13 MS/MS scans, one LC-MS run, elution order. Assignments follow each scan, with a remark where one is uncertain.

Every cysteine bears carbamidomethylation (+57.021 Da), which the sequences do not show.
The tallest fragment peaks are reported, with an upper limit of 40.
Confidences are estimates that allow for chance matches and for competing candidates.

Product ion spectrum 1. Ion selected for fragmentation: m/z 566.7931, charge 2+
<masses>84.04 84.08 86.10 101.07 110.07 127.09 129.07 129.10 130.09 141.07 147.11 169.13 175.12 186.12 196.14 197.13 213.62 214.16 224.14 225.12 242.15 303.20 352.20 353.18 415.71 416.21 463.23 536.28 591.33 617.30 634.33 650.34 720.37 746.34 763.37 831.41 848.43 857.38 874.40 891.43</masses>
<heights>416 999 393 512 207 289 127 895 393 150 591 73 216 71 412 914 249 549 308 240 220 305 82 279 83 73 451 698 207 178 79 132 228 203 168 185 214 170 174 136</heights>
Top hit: QLQEK(carb)CGVK (prob. 90%)
Explained intensity: 62%
Fragment ions: Imm-E-H2O (84.04); Imm-K-NH3 (84.08); Imm-L/I (86.10); a(1) (101.07); y(1)-H2O (129.10); y(1)-NH3 (130.09); y(1) (147.11); a(2) (214.16); b(2)-H2O (224.14); b(2)-NH3 (225.12); b(2) (242.15); y(3) (303.20); b(3)-H2O (352.20); b(3)-NH3 (353.18); y(4) (463.23); y(5)-NH3 (617.30); y(5) (634.33); y(6)-NH3 (746.34); y(6) (763.37); y(7)-NH3 (874.40); y(7) (891.43)

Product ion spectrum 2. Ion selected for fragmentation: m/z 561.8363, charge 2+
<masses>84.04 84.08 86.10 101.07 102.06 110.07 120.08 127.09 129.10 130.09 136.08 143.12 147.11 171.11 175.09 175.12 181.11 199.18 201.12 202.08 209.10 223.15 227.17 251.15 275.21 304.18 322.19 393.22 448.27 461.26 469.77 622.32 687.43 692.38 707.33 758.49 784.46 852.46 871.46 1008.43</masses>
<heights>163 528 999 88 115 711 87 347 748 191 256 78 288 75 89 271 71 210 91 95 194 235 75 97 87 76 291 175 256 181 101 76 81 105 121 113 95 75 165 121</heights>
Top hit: LAHAIGEIK(carb)K (prob. 55%)
Fragment ions: Imm-E-H2O (84.04); Imm-K-NH3 (84.08); Imm-L/I (86.10); Imm-E (102.06); Imm-H (110.07); y(1)-H2O (129.10); y(1)-NH3 (130.09); y(1) (147.11); b(3)-H2O (304.18); b(3) (322.19); b(4) (393.22); y(8)-NH3(2+) (461.26); y(8)(2+) (469.77); b(7) (692.38); y(7)-NH3 (784.46)

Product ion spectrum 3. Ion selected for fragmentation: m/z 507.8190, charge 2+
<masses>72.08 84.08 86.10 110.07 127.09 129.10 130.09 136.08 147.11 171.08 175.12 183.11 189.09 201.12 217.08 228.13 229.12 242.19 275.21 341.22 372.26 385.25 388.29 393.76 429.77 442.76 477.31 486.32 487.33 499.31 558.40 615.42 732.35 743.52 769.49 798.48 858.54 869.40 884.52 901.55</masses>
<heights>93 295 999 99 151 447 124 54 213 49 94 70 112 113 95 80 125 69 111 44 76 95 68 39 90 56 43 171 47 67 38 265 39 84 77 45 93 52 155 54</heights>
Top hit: (carb)-IDKGAVLKK (prob. 60%); else IDK(carb)GAVLKK (prob. 25%)
Fragment ions for the first candidate: Imm-V (72.08); Imm-K-NH3 (84.08); Imm-L/I (86.10); a(1) (129.10); y(1)-NH3 (130.09); y(1) (147.11); internal GAV (228.13); internal LK (242.19); y(2) (275.21); internal GAVL (341.22); y(7)(2+) (372.26); y(3) (388.29); y(8)(2+) (429.77); prec-NH3(2+) (499.31); y(5) (558.40); y(6) (615.42); y(7) (743.52); y(8) (858.54)

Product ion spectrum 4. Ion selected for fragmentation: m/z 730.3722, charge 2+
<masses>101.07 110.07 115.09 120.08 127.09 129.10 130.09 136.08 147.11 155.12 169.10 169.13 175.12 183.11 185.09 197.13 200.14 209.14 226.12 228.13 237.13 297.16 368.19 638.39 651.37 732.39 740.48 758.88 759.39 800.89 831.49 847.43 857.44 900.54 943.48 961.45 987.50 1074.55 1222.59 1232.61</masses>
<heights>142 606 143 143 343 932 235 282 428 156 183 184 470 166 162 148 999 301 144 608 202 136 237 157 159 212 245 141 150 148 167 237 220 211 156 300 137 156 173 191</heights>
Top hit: NISAINN(deam)GANTLEK (prob. 85%)
Explained intensity: 44%
From protein: t-SNARE coiled-coil homology domain-containing protein (DPMN_006300, A0A9D4MV06)
Taxon: Dreissena polymorpha
Fragment ions: y(1)-H2O (129.10); y(1)-NH3 (130.09); y(1) (147.11); a(2) (200.14); b(2) (228.13); b(3)-H2O (297.16); b(4)-H2O (368.19); y(7) (732.39); y(8) (847.43); y(9) (961.45); y(10) (1074.55); y(12) (1232.61)

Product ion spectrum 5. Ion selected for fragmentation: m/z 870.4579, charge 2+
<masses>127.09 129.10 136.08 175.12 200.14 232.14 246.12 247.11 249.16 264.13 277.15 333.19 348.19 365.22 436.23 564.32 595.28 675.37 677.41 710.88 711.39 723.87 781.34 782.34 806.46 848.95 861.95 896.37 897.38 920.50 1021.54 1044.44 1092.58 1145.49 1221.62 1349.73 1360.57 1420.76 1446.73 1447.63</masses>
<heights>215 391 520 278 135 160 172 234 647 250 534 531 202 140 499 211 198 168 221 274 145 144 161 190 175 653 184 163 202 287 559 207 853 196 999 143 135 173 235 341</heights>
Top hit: unknown

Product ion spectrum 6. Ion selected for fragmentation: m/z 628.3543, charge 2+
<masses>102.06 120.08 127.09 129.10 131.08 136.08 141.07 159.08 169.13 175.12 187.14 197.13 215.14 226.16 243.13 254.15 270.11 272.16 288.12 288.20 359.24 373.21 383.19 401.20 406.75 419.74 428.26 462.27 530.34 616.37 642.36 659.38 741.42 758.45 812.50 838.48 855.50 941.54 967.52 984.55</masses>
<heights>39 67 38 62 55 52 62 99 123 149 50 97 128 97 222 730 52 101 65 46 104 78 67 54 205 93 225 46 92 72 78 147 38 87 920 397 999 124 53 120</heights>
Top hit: GTLEPVEK(carb)ALR (prob. 90%)
Explained intensity: 72%
Fragment ions: Imm-E (102.06); a(2) (131.08); b(2)-H2O (141.07); b(2) (159.08); internal PV-CO (169.13); y(1) (175.12); internal TL-CO (187.14); internal PV (197.13); internal TL (215.14); internal LE (243.13); b(3)-H2O (254.15); b(3) (272.16); y(2) (288.20); y(3) (359.24); a(4) (373.21); b(4)-H2O (383.19); b(4) (401.20); y(7)-NH3(2+) (419.74); y(7)(2+) (428.26); y(4) (530.34); y(5)-NH3 (642.36); y(5) (659.38); y(6)-NH3 (741.42); y(6) (758.45); y(7)-NH3 (838.48); y(7) (855.50); y(8)-NH3 (967.52); y(8) (984.55)

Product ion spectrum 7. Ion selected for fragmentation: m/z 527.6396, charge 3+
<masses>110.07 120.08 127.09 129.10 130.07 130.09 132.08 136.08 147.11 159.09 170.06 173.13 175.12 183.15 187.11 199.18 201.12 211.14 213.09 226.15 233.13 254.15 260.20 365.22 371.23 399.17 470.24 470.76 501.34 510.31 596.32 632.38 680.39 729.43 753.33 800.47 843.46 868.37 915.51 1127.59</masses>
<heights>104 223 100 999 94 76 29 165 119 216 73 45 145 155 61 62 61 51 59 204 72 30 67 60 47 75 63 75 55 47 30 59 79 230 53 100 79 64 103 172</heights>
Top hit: KVPKPDWPMLQLK as its M+1 isotope (prob. 99%)
Explained intensity: 52%
From protein: Myosin ID (DPMN_061933, A0A9D4HHM2)
Taxon: Dreissena polymorpha
Fragment ions: y(1)-H2O (129.10); y(1)-NH3 (130.09); y(1) (147.11); Imm-W (159.09); b(2)-NH3 (211.14); y(2) (260.20); y(6)(2+) (365.22); y(3)-NH3 (371.23); internal PDW (399.17); internal PMLQ (470.24); y(4) (501.34); y(5) (632.38); y(6) (729.43); y(7) (915.51); y(9) (1127.59)

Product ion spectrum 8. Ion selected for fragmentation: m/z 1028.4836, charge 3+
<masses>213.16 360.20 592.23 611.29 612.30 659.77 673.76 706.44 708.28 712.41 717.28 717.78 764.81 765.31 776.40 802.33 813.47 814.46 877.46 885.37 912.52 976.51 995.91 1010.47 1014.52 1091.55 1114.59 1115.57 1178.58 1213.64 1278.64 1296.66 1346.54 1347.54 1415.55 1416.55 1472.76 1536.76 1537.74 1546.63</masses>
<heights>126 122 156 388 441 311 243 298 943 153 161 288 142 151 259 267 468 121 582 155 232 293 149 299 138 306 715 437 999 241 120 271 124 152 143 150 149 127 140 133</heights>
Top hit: DYEIHHGGCGGYSIGTTVSDVTGVM(ox)IGQR as its M+1 isotope (prob. 90%)
Explained intensity: 63%
From protein: Sushi domain-containing protein (DPMN_100300, A0A9D4LH93)
Taxon: Dreissena polymorpha
Fragment ions: y(3) (360.20); b(11)(2+) (592.23); b(12)(2+) (673.76); b(13)-H2O(2+) (708.28); y(7)-CH4SO (712.41); b(13)(2+) (717.28); b(13)(2+) isotope (717.78); b(14)-H2O(2+) (764.81); b(14)-H2O(2+) isotope (765.31); y(7) (776.40); b(15)(2+) (802.33); y(8) (877.46); y(9)-CH4SO (912.52); y(9) (976.51); y(10) (1091.55); y(11)-CH4SO (1114.59); y(11) (1178.58); b(12) (1346.54); b(12) isotope (1347.54); b(13)-H2O (1415.55); b(13)-H2O isotope (1416.55); y(15)-CH4SO (1472.76); y(15) (1536.76); b(14) (1546.63)

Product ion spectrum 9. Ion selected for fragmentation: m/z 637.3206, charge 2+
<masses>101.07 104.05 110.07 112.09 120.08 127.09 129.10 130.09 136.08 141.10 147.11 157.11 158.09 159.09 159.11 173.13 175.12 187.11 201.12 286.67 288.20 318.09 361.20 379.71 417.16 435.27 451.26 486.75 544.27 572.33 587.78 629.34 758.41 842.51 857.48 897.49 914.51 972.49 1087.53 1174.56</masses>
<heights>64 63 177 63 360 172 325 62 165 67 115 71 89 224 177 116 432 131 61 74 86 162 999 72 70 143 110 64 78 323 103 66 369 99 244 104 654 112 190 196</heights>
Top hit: VSN(deam)DVWHFLR (prob. 99%)
Explained intensity: 53%
From protein: phosphoenolpyruvate carboxykinase (GTP) (DPMN_174514, A0A9D4E6I1)
Taxon: Dreissena polymorpha
Fragment ions: Imm-H (110.07); Imm-R-NH3 (112.09); Imm-F (120.08); y(1)-H2O (157.11); y(1)-NH3 (158.09); Imm-W (159.09); a(2) (159.11); y(1) (175.12); b(2) (187.11); y(2) (288.20); internal SN(deam)D (318.09); y(5)(2+) (379.71); b(4) (417.16); y(3) (435.27); y(7)(2+) (486.75); y(8)(2+) (544.27); y(4) (572.33); y(9)(2+) (587.78); y(5) (758.41); y(6) (857.48); y(8) (1087.53); y(9) (1174.56)

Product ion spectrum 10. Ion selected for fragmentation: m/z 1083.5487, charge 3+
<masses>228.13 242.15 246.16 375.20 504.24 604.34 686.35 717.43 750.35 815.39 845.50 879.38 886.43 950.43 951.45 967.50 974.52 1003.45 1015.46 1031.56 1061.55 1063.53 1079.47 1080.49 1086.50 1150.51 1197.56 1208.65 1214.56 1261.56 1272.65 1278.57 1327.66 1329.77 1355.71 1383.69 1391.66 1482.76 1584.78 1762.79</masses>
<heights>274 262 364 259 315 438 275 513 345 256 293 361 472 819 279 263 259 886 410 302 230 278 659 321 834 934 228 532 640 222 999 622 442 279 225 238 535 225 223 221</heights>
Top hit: unknown

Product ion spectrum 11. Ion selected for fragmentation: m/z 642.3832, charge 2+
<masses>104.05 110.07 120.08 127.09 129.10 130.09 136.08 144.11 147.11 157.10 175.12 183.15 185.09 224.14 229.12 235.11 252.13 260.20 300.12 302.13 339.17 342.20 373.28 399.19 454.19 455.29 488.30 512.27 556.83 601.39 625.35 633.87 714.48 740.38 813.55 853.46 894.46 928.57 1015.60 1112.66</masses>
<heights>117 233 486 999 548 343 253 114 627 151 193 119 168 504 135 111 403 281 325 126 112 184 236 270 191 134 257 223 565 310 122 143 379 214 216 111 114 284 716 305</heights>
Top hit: K(carb)PSDVIIDLIK (prob. 85%)
Explained intensity: 70%
From protein: Inverted formin-2 (DPMN_113086, A0A9D4QQH9)
Taxon: Dreissena polymorpha
Fragment ions: y(1)-H2O (129.10); y(1)-NH3 (130.09); a(1) (144.11); y(1) (147.11); internal PS-CO (157.10); internal PS (185.09); internal ID (229.12); b(2)-NH3 (252.13); y(2) (260.20); internal PSD (300.12); internal SDV (302.13); b(3)-NH3 (339.17); internal IID (342.20); y(3) (373.28); internal PSDV (399.19); b(4)-NH3 (454.19); internal IIDL (455.29); y(4) (488.30); internal PSDVI (512.27); y(10)(2+) (556.83); y(5) (601.39); internal PSDVII (625.35); prec-NH3(2+) (633.87); y(6) (714.48); y(7) (813.55); b(8)-NH3 (894.46); y(8) (928.57); y(9) (1015.60); y(10) (1112.66)

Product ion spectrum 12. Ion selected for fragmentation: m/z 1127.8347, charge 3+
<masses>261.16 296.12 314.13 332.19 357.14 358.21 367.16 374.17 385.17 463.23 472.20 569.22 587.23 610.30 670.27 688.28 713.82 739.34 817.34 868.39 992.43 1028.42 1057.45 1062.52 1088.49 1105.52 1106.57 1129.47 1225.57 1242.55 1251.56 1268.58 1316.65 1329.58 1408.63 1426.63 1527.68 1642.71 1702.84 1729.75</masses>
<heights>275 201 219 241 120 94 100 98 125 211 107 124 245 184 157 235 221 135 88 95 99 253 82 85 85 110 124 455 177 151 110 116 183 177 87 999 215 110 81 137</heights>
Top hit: K(carb)SDLFQDDLYPDTASDTPSLTCEEFMAGGK (prob. 50%); else (carb)-KSDLFQDDLYPDTASDTPSLTCEEFMAGGK (prob. 35%)
From protein: Coronin (DPMN_178952, A0A9D4EDQ1)
Taxon: Dreissena polymorpha
Fragment ions for the first candidate: y(3) (261.16); internal PDT-H2O (296.12); internal PDT (314.13); y(4) (332.19); b(3)-NH3 (357.14); b(3) (374.17); internal PDTA (385.17); y(5) (463.23); internal QDDL (472.20); internal PDTASD (587.23); y(6) (610.30); y(13)(2+) (713.82); y(7) (739.34); y(8) (868.39); b(8) (992.43); y(9) (1028.42); y(20)(2+) (1057.45); b(9)-NH3 (1088.49); b(9) (1105.52); y(10) (1129.47); y(11) (1242.55); b(10)-NH3 (1251.56); b(10) (1268.58); y(12) (1329.58); y(13)-H2O (1408.63); y(13) (1426.63); y(14) (1527.68); y(15) (1642.71); y(16) (1729.75)

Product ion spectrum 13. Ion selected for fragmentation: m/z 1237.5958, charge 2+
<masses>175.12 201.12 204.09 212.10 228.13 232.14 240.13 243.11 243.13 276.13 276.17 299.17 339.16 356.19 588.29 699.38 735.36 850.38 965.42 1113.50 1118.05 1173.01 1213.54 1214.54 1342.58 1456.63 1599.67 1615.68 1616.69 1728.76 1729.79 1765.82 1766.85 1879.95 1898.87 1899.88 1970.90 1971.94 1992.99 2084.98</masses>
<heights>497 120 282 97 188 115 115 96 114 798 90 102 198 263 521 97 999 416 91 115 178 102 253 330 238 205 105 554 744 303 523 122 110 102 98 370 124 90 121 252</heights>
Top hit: FQINAGLICLETFDDFPQMGR as its M+2 isotope (prob. 98%)
Explained intensity: 69%
From protein: Tr-type G domain-containing protein (DPMN_181602, A0A9D4DE13)
Taxon: Dreissena polymorpha
Fragment ions: y(1) (175.12); internal IN (228.13); y(2) (232.14); internal NAG (243.11); internal LE (243.13); b(2) (276.13); internal INA (299.17); internal QIN (356.19); y(5) (588.29); y(6) (735.36); y(7) (850.38); y(8) (965.42); y(10) (1213.54); y(10) isotope (1214.54); y(11) (1342.58); y(13) (1615.68); y(13) isotope (1616.69); y(14) (1728.76); y(16) (1898.87); y(16) isotope (1899.88)

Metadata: Biological source: Dreissena polymorpha. Proteolytic enzyme: trypsin. Source instrument: Q Exactive.